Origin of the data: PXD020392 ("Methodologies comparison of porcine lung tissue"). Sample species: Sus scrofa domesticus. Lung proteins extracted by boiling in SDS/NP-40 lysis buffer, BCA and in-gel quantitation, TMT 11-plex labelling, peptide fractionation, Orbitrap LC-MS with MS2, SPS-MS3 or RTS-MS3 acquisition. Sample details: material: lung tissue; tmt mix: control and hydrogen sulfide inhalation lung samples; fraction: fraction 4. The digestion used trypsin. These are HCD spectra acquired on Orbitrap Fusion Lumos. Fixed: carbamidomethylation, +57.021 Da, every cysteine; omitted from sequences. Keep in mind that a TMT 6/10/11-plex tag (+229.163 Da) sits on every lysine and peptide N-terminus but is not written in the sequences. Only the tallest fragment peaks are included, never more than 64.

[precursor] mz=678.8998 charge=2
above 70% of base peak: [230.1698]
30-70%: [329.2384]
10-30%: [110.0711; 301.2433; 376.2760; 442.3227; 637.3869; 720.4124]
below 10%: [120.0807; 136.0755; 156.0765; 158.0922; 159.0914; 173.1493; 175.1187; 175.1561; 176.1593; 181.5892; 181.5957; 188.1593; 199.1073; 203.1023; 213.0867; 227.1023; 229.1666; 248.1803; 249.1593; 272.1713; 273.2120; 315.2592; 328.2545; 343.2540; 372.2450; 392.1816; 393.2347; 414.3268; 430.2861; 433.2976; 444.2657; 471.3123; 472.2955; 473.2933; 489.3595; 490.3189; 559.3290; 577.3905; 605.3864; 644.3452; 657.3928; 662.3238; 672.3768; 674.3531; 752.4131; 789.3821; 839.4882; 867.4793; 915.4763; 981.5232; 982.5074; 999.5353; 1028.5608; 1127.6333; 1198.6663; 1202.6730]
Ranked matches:
* VLYDFNK, 99%
Molecular formula: C59[13C]8H103N11[15N]2O16; Theoretical neutral mass: 1355.7855 Da; Error: -0.3 ppm; Bond coverage: 6 of 6; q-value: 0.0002; Protein match: U3 small nucleolar ribonucleoprotein protein MPP10 (MPHOSPH10, A0A8D1TGT5); Location: 45-51; Taxon: Sus scrofa; Observed mass: 1355.785 Da
Labelled peaks: F immonium at 120.08; Y immonium at 136.08; whole tag at 230.17; a1 at 301.24; b1 at 329.24; y1 at 376.28; int(LYD) at 392.18; a2 at 414.33; b2 at 442.32; y2-NH3 at 473.29; y2 at 490.32; a3 at 577.39; b3 at 605.39; y3 at 637.39; b4 at 720.41; y4 at 752.41; a5 at 839.49; b5 at 867.48; y5 at 915.48; b6 at 981.52; y6 at 1028.56